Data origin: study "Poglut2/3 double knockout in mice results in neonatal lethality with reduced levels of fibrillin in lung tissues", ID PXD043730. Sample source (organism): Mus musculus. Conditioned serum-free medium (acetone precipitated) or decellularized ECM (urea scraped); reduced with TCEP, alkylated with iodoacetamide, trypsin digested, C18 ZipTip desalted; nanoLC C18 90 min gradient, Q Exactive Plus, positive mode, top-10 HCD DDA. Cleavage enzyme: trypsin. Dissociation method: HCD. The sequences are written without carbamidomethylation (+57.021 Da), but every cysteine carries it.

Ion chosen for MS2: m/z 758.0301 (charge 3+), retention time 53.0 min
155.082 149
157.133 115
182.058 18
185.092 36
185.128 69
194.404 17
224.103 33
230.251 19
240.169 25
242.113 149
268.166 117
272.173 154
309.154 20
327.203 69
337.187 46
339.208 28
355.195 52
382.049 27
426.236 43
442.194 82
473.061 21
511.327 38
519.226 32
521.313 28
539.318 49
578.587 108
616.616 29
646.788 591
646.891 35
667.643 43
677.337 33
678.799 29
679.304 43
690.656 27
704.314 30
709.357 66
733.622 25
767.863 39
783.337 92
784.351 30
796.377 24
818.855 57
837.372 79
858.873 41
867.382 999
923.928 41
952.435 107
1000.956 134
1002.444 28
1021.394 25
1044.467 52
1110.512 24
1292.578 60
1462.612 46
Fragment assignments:
272.17: y2 +PR
1292.58: y10
646.79: y10++
783.34: y13++ +SAD
818.86: y14++ +A
867.38: y15++ +P
923.93: y16++ +L
952.44: y17++ +G
667.64: y18+++ +P
1044.47: y19++ +S
185.13: b2 +AL
426.24: b5 +SPG
539.32: b6 +L
1000.96: b19++
858.87: y15-NH3++
521.31: b6-H2O
157.13: a2
511.33: a6
155.08: int PG
185.09: int SP
224.10: int SPG-H2O
242.11: int SPG
268.17: int PGL
355.20: int LSPG
442.19: int PASAD
Proposed sequence: ALSPGLPASADPCYDEAREPR (90%)
Theoretical neutral mass: 2271.0590 Da
Cleavages seen: 9 of 20
Source protein: Netrin-3 (Ntn3, Q9R1A3)
Protein's organism: Mus musculus
Measured neutral mass: 2271.068 Da
Cleavage: one end was not made by the enzyme
Order taken from the database: A1-L2, S9-D11, P12-E19, P20-R21